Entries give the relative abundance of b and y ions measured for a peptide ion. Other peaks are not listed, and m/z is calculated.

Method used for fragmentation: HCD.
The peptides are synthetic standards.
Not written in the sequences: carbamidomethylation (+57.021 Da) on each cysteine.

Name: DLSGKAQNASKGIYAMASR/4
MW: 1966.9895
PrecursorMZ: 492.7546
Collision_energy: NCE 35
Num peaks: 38
167.098 2 y3^2
175.119 53 y1
229.118 74 b2
232.618 9 y4^2
262.151 25 y2
268.136 4 y5^2
333.188 100 y3
349.668 7 y6^2
434.721 1 y8^2
464.229 76 y4
466.238 8 y13^3
498.768 15 y9^2
501.267 2 b5
502.263 1 b15^3
532.616 17 y15^3
535.266 83 y5
542.284 11 y10^2
551.623 19 y16^3
572.304 4 b6
577.803 9 y11^2
579.299 4 b12^2
580.633 83 y17^3
618.328 5 y18^3
634.824 15 y12^2
635.841 7 b13^2
698.329 77 y6
698.854 10 y13^2
717.373 2 b14^2
734.372 40 y14^2
798.420 4 y15^2
811.413 11 y7
814.405 2 b8
826.930 1 y16^2
868.435 49 y8
870.446 8 y17^2
996.530 6 y9
1083.562 5 y10
1154.599 1 y11

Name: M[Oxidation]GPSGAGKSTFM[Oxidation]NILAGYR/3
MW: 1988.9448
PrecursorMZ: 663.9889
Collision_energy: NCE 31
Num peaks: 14
175.119 29 y1
205.064 25 b2
395.204 24 y3
466.241 53 y4
579.325 100 y5
692.409 14 y6
737.380 19 y13^2
801.409 26 y15^2
806.452 30 y7
844.925 23 y16^2
893.451 22 y17^2
921.962 8 y18^2
1100.556 7 y9
1288.635 7 y11

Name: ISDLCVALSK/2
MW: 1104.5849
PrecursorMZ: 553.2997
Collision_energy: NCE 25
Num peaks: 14
147.113 23 y1
201.123 79 b2
234.145 19 y2
316.150 27 b3
347.229 13 y3
418.266 7 y4
429.234 5 b4
453.242 46 y8^2
496.758 7 y9^2
677.365 40 y6
759.371 6 b7
790.449 25 y7
905.476 98 y8
992.508 100 y9

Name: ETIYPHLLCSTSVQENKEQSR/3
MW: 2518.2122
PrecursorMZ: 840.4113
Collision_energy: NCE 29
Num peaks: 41
175.119 3 y1
231.098 16 b2
262.151 3 y2
324.177 1 y5^2
344.182 19 b3
381.199 3 y6^2
390.210 8 y3
445.720 2 y7^2
507.245 3 b4
509.749 5 y8^2
519.252 9 y4
559.283 3 y9^2
602.799 3 y10^2
647.347 5 y5
653.323 3 y11^2
696.839 4 y12^2
741.357 3 b6
761.390 12 y6
776.855 8 y13^2
833.397 21 y14^2
854.441 4 b7
889.939 21 y15^2
890.433 37 y7
958.468 20 y16^2
967.525 2 b8
1006.995 100 y17^2
1018.491 21 y8
1065.512 1 b18^2
1088.526 15 y18^2
1117.560 4 y9
1127.555 2 b9
1145.068 5 y19^2
1204.592 6 y10
1305.639 3 y11
1315.635 1 b11
1392.671 4 y12
1402.667 1 b12
1501.736 2 b13
1552.702 5 y13
1665.786 4 y14
1778.870 2 y15

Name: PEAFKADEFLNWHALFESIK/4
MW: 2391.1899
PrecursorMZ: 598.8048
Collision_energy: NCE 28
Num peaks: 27
147.113 52 y1
227.103 48 b2
260.197 13 y2
298.140 12 b3
322.674 8 b6^2
347.229 12 y3
380.187 33 b7^2
445.208 14 b4
472.764 31 y8^2
529.253 25 b13^3
552.932 50 b14^3
565.803 8 y9^2
590.626 24 b15^3
622.825 24 y10^2
623.340 50 y5
650.004 9 y16^3
679.367 39 y11^2
722.705 98 y18^3
736.424 51 y6
752.901 37 y12^2
765.720 89 y19^3
807.461 100 y7
817.422 26 y13^2
828.894 12 b14^2
874.936 25 y14^2
910.454 30 y15^2
944.520 32 y8

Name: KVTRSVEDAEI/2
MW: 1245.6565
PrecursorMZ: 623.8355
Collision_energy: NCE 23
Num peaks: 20
132.102 4 y1
228.171 1 b2
261.145 4 y2
332.182 3 y3
400.735 1 b7^2
447.209 1 y4
458.248 8 b8^2
485.319 1 b4
493.767 14 b9^2
558.288 100 b10^2
572.352 1 b5
576.251 1 y5
671.420 3 b6
762.352 1 y7
800.462 4 b7
915.489 5 b8
986.527 9 b9
1019.500 4 y9
1115.569 6 b10
1118.569 3 y10

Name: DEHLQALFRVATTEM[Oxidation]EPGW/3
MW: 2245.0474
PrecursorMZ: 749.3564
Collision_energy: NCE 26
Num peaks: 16
205.097 32 y1
262.119 14 y2
359.171 100 y3
382.136 8 b3
488.214 4 y4
495.220 8 b4
605.322 4 b10^2
623.278 7 b5
640.841 7 b11^2
691.365 10 b12^2
806.410 14 b14^2
807.400 6 b7
879.928 21 b15^2
944.449 97 b16^2
1021.486 12 b18^2
1280.675 4 b11